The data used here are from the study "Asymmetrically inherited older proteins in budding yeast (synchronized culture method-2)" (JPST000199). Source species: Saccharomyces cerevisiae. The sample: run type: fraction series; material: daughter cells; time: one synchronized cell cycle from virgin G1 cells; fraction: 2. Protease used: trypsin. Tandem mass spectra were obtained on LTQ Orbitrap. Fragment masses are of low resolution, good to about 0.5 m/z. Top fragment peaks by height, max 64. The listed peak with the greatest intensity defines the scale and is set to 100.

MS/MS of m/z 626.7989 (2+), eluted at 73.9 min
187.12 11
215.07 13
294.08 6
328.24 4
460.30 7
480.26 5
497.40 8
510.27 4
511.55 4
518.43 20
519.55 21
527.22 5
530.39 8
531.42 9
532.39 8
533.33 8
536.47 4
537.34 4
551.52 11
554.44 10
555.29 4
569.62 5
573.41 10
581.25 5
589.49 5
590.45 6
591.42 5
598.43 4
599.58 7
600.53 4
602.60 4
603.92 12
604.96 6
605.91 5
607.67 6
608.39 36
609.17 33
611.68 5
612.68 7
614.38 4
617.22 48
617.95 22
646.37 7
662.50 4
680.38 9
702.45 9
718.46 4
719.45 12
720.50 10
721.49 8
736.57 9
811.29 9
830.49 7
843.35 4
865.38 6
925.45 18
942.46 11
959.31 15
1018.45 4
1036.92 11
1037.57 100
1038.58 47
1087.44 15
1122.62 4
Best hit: VDINMEQEKF - 0.99
Modified residues: none
Calculated monoisotopic mass: 1251.5805 Da
Protein: Mitochondrial fusion and transport protein UGO1 (UGO1, Q03327)
Residues: 493-502
Taxon: Saccharomyces cerevisiae
Stretches of unproven order: V1-D2
Fragment matches: a2 187.12; b2 215.07; y2 294.08; b3 328.24; y4 551.52; b5 573.41; prec-H2O 2+ 617.95; y5-H2O 662.50; y5 680.38; b6 702.45; y6 811.29; b7 830.49; y7 925.45; b8-NH3 942.46; b8 959.31; y8 1038.58; b9 1087.44